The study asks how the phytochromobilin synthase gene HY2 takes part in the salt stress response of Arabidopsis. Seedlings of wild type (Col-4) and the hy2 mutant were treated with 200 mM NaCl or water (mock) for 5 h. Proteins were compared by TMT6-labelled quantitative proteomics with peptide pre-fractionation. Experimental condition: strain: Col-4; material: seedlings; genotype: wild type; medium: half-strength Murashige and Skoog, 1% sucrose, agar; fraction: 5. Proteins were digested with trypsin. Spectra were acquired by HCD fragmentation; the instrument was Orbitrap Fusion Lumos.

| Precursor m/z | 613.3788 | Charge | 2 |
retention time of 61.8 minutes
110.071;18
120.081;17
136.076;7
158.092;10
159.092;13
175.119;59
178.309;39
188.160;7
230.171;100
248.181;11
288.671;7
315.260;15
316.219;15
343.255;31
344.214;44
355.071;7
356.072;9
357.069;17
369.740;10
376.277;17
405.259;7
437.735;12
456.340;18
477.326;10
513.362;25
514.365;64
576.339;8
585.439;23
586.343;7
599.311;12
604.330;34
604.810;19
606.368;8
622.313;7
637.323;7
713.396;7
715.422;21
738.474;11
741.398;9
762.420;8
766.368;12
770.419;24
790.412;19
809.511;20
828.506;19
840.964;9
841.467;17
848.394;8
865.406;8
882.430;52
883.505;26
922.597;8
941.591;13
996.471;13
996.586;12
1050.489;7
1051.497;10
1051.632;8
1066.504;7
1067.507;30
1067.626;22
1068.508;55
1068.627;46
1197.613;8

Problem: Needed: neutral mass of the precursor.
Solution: The value is 1224.743 Da, the product of (m/z − 1.00728) and 2.

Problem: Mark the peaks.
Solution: 175.119 -> y1, 713.396 -> y6, 770.419 -> y7, 883.505 -> y8, 343.255 -> b1, 456.340 -> b2, 513.362 -> b3, 738.474 -> b5, 809.511 -> b6, 922.597 -> b7, 1051.632 -> b8, 158.092 -> y1-17, 599.311 -> y5-17, 315.260 -> a1, 230.171 -> cleaved tag

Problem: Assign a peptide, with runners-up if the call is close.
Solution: [+229.1629]-LLGPQALER (0.85); or [+229.1629]-ILGPQALER (0.15)
Likely co-fragmented peptide: [+229.1629]-NPYWFNR, 2+, precursor 613.32. Ions: 604.330 -> b3, 622.313 -> y4, 790.412 -> b4, 882.430 -> y6